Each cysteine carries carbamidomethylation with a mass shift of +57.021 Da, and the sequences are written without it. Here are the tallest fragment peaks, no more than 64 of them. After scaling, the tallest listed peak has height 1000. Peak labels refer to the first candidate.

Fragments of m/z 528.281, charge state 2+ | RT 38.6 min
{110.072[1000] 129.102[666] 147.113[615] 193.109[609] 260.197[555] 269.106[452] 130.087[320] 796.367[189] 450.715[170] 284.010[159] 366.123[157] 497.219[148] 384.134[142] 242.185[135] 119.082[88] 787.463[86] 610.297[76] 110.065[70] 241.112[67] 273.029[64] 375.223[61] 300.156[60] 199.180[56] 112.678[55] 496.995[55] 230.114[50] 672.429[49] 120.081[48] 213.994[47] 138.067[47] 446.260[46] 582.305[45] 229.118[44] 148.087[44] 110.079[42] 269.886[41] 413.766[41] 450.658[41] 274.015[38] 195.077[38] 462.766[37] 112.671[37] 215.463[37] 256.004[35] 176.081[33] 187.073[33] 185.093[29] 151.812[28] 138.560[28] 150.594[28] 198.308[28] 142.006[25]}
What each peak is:
mz,ion
110.07,immonium H
129.10,y1-H2O
130.09,y1-NH3
147.11,y1
187.07,int AD
229.12,int N[Deamidated]L
241.11,a2
242.19,y2-H2O
260.20,y2
269.11,b2
300.16,int LAD
366.12,b3-H2O
375.22,y3
384.13,b3
446.26,y4
497.22,b4
582.31,a5
610.30,b5
672.43,y6
787.46,y7
796.37,b7
Best hit: HMN[Deamidated]LLADLK - confident
Modifications: deamidation on N3; Formula: C46H78N12O14S; Monoisotopic mass: 1054.5481 Da; Share of listed intensity explained: 70%; Bonds covered: 7 of 8; Observed mass: 1054.547 Da; Order taken from the database: H1-M2

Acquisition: The specimen is from Homo sapiens. Digestion was done with trypsin. Fragmentation method: HCD.